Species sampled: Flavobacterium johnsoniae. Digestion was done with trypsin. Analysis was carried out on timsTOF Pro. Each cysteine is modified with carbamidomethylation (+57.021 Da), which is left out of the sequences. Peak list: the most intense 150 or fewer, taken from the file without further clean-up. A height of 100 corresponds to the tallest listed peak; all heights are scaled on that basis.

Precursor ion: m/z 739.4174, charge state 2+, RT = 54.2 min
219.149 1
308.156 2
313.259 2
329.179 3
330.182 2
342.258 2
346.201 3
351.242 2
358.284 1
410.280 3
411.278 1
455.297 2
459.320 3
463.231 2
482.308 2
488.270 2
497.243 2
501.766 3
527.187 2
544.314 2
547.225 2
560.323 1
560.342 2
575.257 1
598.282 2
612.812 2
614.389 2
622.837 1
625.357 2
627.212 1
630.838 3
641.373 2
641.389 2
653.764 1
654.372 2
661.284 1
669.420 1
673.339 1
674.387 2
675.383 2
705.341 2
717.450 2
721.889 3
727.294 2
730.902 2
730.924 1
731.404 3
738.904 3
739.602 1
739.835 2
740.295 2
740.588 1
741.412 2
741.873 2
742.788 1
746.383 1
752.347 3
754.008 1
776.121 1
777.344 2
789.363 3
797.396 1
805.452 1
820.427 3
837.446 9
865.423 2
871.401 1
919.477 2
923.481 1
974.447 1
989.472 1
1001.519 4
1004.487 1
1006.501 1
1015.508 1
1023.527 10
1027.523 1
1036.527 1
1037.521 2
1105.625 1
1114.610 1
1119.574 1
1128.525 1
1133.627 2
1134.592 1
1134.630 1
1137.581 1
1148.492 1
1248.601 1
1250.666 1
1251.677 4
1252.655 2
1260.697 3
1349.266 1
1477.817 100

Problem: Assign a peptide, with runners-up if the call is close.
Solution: KVLNWYNTLQAK
Certainty: very high, 99%
Could also be: nothing close

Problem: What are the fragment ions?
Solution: 560.342 is y5, 674.387 is y6, 837.446 is y7, 1023.527 is y8, 1137.581 is y9, 1250.666 is y10, 455.297 is b4, 641.373 is b5, 1260.697 is b10, 630.838 is b10++, 329.179 is y3-NH3, 820.427 is y7-NH3, 1006.501 is y8-NH3, 1119.574 is y9-H2O, 1001.519 is b8-H2O, 1114.610 is b9-H2O, 313.259 is a3, 730.902 is precursor-NH3++, 1477.817 is precursor, 731.404 is precursor-NH3++ isotope

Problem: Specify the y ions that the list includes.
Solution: y5, y6, y7, y8, y9 and y10.